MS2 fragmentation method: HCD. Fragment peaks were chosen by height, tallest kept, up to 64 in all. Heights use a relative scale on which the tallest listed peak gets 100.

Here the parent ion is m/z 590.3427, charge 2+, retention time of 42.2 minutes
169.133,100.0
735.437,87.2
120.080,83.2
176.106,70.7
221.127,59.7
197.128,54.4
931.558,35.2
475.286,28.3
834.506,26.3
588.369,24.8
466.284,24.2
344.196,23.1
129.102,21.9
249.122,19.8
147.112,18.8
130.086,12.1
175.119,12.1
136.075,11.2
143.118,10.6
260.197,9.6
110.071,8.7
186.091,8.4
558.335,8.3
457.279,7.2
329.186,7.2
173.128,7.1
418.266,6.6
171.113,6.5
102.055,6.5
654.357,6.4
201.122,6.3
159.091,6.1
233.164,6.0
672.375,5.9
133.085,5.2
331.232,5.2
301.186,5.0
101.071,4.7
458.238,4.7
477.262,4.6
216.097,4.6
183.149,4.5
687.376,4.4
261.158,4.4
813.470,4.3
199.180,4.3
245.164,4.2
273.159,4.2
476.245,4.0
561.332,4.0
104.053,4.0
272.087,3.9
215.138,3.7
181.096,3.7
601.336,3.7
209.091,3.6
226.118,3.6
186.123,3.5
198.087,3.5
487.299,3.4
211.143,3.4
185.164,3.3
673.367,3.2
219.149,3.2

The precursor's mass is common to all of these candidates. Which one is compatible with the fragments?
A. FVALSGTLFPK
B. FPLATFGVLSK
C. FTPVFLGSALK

C, peptide FTPVFLGSALK. Per candidate, the matched b and y ions number 1 for A, 1 for B and 11 for C.

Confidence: 99%
Fragment assignments: 169.133 internal PV-CO | 735.437 y7 | 120.080 immonium F | 221.127 a2 | 197.128 internal PV | 931.558 y9 | 475.286 y5 | 834.506 y8 | 588.369 y6 | 466.284 y9²⁺ | 344.196 internal PVF | 129.102 y1-H2O | 249.122 b2 | 147.112 y1 | 130.086 y1-NH3 | 143.118 internal LG-CO | 260.197 y2 | 457.279 y5-H2O | 418.266 y4 | 171.113 internal LG | 233.164 internal FL-CO | 331.232 y3 | 216.097 internal GSA | 261.158 internal FL | 601.336 internal PVFLGS | 198.087 internal GSA-H2O